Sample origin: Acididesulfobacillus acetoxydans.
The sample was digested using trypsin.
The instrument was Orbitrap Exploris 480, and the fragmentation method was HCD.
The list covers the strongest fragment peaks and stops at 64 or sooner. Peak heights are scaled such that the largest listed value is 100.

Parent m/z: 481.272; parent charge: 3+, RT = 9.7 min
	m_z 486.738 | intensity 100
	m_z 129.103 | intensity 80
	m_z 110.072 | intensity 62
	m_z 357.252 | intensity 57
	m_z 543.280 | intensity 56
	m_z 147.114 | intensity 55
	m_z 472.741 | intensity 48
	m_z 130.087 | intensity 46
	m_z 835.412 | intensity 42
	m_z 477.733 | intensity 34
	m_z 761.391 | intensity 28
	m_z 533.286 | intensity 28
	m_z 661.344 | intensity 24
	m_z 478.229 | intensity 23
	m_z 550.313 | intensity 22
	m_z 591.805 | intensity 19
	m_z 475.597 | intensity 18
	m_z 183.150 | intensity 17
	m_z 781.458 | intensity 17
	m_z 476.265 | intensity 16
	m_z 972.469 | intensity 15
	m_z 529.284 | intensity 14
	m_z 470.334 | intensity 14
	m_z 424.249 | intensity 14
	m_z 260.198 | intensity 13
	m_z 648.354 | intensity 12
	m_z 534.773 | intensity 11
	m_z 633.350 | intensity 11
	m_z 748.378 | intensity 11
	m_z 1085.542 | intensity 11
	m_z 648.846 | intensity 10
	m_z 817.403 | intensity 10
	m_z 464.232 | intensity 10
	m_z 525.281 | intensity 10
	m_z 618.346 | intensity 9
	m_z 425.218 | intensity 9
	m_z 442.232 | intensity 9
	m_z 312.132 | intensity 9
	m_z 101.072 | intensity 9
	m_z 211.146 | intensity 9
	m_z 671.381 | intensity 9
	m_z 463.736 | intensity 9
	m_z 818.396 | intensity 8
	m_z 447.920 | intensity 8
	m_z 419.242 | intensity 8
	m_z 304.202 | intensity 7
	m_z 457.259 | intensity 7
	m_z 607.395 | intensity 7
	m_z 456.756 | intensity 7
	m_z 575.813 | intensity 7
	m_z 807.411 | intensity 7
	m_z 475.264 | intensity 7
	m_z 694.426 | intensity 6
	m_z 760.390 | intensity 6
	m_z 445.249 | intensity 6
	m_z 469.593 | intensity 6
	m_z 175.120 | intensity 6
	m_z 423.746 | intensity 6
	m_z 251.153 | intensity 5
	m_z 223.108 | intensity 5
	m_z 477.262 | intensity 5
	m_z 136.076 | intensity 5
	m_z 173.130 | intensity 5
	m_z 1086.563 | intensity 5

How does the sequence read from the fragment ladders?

Taking the precursor at m/z 481.272 with its charge of 3+, we get a neutral mass of 1440.794 Da.

We read the y series from the C-terminus, starting from water plus a proton (19.018):
y1 147.114: +128.096 = K
y2 260.198: +113.084 = L/I
y3 357.252: +97.054 = P
y4 470.334: +113.082 = L/I
y5 607.395: +137.061 = H
y6 694.426: +87.031 = S
y7 781.458: +87.032 = S
From the final y ion to the full peptide (MH+): 660.34 = an unassigned stretch

b-ion ladder, read starting at the N-terminus, from a single proton (1.007):
b ion 419.242: +418.235 = an unassigned stretch
b ion 476.265: +57.023 = G
b ion 533.286: +57.021 = G
b ion 661.344: +128.058 = Q
b ion 748.378: +87.034 = S
b ion 835.412: +87.034 = S
b ion 972.469: +137.057 = H
b ion 1085.542: +113.073 = L/I
(MH+ - H2O) less the final b ion: 338.25 = an unassigned stretch

So far the sequence reads {418.235}GGQSSHLPLK, with masses in place of the unread parts. L = Leu or Ile.

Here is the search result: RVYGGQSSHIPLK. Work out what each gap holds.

RVY accounts for the 418.235 gap (calc. 418.233).
Its calculated mass is 1440.784 Da, and the precursor gives 1440.794.

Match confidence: 99%
What each peak is:
b9^2: 486.738
y1-H2O: 129.103
imm. H: 110.072
y3: 357.252
b10^2: 543.280
y1: 147.114
y1-NH3: 130.087
b8: 835.412
b9-H2O^2: 477.733
b5: 533.286
b6: 661.344
b9-NH3^2: 478.229
b11^2: 591.805
parent-NH3^3: 475.597
int. IP-CO: 183.150
y7: 781.458
b4: 476.265
b9: 972.469
y4: 470.334
y2: 260.198
b12^2: 648.354
b10-NH3^2: 534.773
a6: 633.350
b7: 748.378
b10: 1085.542
b8-H2O: 817.403
int. SSHI: 425.218
int. SSH: 312.132
imm. Q: 101.072
int. IP: 211.146
b3: 419.242
y5^2: 304.202
y5: 607.395
a8: 807.411
parent-H2O^3: 475.264
y6: 694.426
int. HI: 251.153
imm. Y: 136.076